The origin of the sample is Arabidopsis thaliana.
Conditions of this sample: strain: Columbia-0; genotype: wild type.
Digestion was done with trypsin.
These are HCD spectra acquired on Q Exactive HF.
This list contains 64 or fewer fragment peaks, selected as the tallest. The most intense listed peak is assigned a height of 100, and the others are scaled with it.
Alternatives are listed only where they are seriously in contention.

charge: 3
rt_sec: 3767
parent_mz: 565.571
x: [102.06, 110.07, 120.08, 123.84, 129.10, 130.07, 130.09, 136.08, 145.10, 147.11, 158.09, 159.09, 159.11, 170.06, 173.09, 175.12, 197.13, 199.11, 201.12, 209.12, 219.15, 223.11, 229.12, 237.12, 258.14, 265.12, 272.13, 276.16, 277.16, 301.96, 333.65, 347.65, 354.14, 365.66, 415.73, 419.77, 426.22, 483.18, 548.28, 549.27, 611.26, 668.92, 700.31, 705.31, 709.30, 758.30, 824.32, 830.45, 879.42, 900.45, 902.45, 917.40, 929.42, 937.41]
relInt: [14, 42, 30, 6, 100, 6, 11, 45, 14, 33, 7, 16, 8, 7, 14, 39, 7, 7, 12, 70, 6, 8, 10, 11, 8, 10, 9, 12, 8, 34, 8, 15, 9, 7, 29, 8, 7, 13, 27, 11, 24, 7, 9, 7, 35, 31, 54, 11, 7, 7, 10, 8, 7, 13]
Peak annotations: 147.11 [y1 +K] | 276.16 [y2 +E] | 549.27 [y4 +SW] | 709.30 [y5 +C[Carbamidomethyl]] | 824.32 [y6 +D] | 937.41 [y7 +L] | 611.26 [b6] | 758.30 [b7 +M[Oxidation]] | 130.09 [y1-NH3] | 258.14 [y2-H2O] | 130.07 [y2-NH3(2+)] | 223.11 [y3-NH3(2+)] | 129.10 [a2] | 201.12 [internal-LD-CO] | 229.12 [internal-LD] | 102.06 [Imm-E] | 110.07 [Imm-H] | 159.09 [Imm-W]
Interpretation: GVAHDMM[Oxidation]LDC[Carbamidomethyl]SWEK 0.95 / GVAHDM[Oxidation]MLDC[Carbamidomethyl]SWEK 0.05
Positional isomers that this scan does not fully resolve.
Matched intensity: 46% | Precursor neutral mass: 1693.691 Da